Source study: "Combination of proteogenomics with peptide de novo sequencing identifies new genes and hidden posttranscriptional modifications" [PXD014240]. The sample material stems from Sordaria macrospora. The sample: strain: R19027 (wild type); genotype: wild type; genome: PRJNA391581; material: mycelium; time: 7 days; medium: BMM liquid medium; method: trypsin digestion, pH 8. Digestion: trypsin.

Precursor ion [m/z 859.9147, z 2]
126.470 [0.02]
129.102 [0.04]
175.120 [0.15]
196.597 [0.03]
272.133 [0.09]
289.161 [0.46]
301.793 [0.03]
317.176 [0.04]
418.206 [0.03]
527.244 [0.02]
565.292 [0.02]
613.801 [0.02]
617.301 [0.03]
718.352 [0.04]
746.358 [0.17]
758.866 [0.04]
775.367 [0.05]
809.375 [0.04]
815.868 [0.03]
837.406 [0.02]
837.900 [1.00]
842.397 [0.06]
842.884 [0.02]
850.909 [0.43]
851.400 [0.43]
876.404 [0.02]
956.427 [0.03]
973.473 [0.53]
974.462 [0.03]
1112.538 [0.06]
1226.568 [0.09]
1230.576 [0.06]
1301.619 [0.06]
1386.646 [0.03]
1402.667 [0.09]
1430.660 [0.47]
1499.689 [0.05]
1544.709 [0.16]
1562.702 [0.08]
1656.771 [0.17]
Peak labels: y1 +R at 175.12 | y2 +N at 289.16 | y3 +E at 418.21 | y6 +GAA at 617.30 | y7 +T at 718.35 | y8 +G at 775.37 | y9 +T at 876.40 | y10 +P at 973.47 | y11(2+) +R at 565.29 | y14(2+) +SWN at 758.87 | y15(2+) +T at 809.38 | b6 at 746.36 | b12 at 1230.58 | b13 +A at 1301.62 | b14 +E at 1430.66 | b15 +N at 1544.71 | y2-NH3 at 272.13 | y10-NH3 at 956.43 | y11-NH3 at 1112.54 | y12-NH3 at 1226.57 | y12-NH3(2+) at 613.80 | y14-NH3 at 1499.69 | a14 at 1402.67 | precursor-H2O(2+) at 850.91 | precursor-NH3(2+) at 851.40
Best hit: TTSWNRPTGTGAAENR 0.99
Modifications: none
Elemental formula: C70H111N25O26
Theoretical neutral mass: 1717.8132 Da
Precursor mass error: +1.0 ppm
Matched intensity: 69%
Cleavages seen: 12 of 15
Protein: E3 ubiquitin-protein ligase (SMACR_06117, A0A8S8ZZX6)
Residues whose order the peaks leave open: S3-N5, G11-A12